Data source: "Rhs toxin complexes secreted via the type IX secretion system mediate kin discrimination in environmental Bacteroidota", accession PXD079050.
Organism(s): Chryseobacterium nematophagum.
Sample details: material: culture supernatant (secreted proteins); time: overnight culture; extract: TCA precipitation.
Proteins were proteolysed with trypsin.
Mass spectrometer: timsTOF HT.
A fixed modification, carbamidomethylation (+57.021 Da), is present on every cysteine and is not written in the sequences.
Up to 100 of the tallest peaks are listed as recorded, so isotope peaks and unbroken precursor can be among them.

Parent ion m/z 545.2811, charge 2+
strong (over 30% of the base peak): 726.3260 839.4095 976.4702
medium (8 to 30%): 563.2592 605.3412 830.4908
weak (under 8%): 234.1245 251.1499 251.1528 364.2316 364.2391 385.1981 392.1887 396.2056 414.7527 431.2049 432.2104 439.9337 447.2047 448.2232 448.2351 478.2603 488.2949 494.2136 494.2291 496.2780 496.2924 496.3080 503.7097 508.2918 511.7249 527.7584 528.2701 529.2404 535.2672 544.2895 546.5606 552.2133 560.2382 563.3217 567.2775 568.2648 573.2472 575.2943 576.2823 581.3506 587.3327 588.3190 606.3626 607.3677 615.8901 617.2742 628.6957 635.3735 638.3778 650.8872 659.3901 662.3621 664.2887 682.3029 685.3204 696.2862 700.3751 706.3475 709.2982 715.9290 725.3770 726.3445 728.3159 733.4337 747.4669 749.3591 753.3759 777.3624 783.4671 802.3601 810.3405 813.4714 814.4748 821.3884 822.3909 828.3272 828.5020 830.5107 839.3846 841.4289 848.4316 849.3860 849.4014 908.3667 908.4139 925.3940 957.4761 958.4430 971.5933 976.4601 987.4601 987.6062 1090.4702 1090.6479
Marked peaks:
b2: 251.15
b3: 364.23
y3-NH3: 431.20
y3: 448.24
HLYD internal: 529.24
LYDC internal: 552.21
y4: 563.26
y5-NH3: 709.30
y5: 726.33
b6: 802.36
y6-H2O: 821.39
y6-H2O+i: 822.39
y6: 839.41
y7: 976.47
Candidates, best first:
- LHLYDCLR (prob. 99%)
Modifications: only the fixed ones; Monoisotopic mass: 1088.5437 Da; Matched intensity: 55%; Bond coverage: 6 of 7; Precursor neutral mass: 1088.548 Da; Order taken from the database: L7-R8